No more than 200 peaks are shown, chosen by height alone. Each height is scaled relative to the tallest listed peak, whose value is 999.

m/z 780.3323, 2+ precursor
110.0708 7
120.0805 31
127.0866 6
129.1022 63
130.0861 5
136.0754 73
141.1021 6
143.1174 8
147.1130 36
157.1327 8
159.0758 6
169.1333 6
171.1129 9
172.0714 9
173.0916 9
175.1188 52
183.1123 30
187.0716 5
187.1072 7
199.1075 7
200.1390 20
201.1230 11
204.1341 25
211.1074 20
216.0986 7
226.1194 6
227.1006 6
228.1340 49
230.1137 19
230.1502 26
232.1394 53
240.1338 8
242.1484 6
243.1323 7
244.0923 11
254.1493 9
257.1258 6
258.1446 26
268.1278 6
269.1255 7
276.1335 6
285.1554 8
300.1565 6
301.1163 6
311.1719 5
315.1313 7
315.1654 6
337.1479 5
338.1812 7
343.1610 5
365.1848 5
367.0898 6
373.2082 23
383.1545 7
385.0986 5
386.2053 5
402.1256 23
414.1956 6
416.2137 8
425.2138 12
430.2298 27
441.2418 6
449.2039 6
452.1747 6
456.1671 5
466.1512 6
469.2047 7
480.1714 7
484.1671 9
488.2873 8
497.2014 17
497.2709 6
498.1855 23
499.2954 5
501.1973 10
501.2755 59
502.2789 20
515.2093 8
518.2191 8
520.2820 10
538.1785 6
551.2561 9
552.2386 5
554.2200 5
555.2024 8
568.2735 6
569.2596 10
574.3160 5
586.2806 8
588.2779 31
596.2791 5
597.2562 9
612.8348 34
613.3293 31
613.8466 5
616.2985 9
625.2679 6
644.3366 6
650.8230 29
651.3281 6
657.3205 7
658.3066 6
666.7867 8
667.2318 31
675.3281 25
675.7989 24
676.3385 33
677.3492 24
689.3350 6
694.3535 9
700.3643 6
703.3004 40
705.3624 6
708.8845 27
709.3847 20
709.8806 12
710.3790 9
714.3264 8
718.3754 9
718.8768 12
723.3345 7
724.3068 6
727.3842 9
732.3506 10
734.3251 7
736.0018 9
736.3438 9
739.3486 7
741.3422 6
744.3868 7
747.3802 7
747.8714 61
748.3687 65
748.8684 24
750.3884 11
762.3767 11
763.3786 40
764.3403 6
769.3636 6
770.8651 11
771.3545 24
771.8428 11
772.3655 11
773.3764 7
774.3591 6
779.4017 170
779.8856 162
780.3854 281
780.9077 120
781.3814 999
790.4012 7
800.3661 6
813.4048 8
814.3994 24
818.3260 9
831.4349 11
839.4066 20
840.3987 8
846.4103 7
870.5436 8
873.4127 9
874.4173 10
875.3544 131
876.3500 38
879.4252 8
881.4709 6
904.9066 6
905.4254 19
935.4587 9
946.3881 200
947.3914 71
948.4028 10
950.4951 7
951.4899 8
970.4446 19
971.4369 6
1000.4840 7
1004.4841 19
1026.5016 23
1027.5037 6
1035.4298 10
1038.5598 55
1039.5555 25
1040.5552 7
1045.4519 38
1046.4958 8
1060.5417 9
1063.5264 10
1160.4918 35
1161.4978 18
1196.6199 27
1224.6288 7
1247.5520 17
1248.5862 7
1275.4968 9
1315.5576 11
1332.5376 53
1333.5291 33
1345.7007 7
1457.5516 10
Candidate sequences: {"LNGDDVAGDDYSYR": "secure"}
Molecular formula: C65H94N18O27
Mass error: -2.3 ppm
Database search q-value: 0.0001
Order taken from the database: L1-N2
What each peak is:
175.1188 y(1) +R
338.1812 y(2) +Y
425.2138 y(3) +S
588.2779 y(4) +Y
703.3004 y(5) +D
818.3260 y(6) +D
875.3544 y(7) +G
946.3881 y(8) +A
1045.4519 y(9) +V
1160.4918 y(10) +D
1275.4968 y(11) +D
1332.5376 y(12) +G
228.1340 b(2) +LN
285.1554 b(3) +G
515.2093 b(5) +DD
211.1074 b(2)-NH3
268.1278 b(3)-NH3
383.1545 b(4)-NH3
497.2014 b(5)-H2O
498.1855 b(5)-NH3
597.2562 b(6)-NH3
200.1390 a(2)
244.0923 internal AGD
343.1610 internal DVAG
402.1256 internal NGDD
136.0754 Y immonium
876.3500 y(7) iso1
947.3914 y(8) iso1
948.4028 y(8) iso2
1161.4978 y(10) iso1

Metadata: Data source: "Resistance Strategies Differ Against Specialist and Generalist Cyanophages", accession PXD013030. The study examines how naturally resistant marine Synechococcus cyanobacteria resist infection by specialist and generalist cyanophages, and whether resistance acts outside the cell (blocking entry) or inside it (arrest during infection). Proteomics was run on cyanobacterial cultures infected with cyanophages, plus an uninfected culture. Recorded for this sample: organism: Synechococcus; treatment: uninfected. enzyme=trypsin. Note that the data were acquired on Q Exactive with HCD fragmentation.